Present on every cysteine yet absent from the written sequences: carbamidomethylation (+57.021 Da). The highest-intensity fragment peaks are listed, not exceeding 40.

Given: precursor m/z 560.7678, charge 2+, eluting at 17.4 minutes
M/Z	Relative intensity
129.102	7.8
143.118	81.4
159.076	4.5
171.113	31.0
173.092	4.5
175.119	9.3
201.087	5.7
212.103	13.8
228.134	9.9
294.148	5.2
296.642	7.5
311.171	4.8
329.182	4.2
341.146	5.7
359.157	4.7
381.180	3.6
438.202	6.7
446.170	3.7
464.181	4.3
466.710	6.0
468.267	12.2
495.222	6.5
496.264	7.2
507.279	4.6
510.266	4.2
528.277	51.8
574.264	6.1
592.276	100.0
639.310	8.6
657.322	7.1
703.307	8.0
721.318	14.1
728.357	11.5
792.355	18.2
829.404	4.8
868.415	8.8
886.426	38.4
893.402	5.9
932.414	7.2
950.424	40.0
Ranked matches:
1. AVGTAEPGGSM[Oxidation]K | very strong, 99%
Mods: oxidation on M11
Monoisotopic mass: 1119.5230 Da
Bond coverage: 9 of 11
Protein match: Smoothelin (SMTN, P53814)
Location: 447-458
Protein's organism: Homo sapiens
Precursor neutral mass: 1119.521 Da
Residues whose order the peaks leave open: A1-V2, M11-K12
Peak identities: y1-H2O = 129.102; a2 = 143.118; GT internal = 159.076; b2 = 171.113; TA internal = 173.092; AE internal = 201.087; PGG internal = 212.103; b3 = 228.134; y2 = 294.148; y6++ = 296.642; b4-H2O = 311.171; b4 = 329.182; EPGG internal = 341.146; GTAE internal = 359.157; y3 = 381.180; y4 = 438.202; PGGSM[Oxidation] internal = 446.170; y10-H2O++ = 466.710; y5 = 495.222; y6-CH4SO = 528.277; y6-H2O = 574.264; y6 = 592.276; y7-CH4SO = 657.322; y7-H2O = 703.307; y7 = 721.318; y8-CH4SO = 728.357; y8 = 792.355; y9-CH4SO = 829.404; y10-CH4SO = 886.426; y9 = 893.402; y10-H2O = 932.414; y10 = 950.424

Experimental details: Species of origin: Homo sapiens. Sample details: clinical group: histologically normal; time: fetal; material: gut; extract: basic reversed-phase peptide fractionation; method: basic reversed-phase fractionation, LTQ Orbitrap Elite; fraction: 12. Method used for fragmentation: HCD.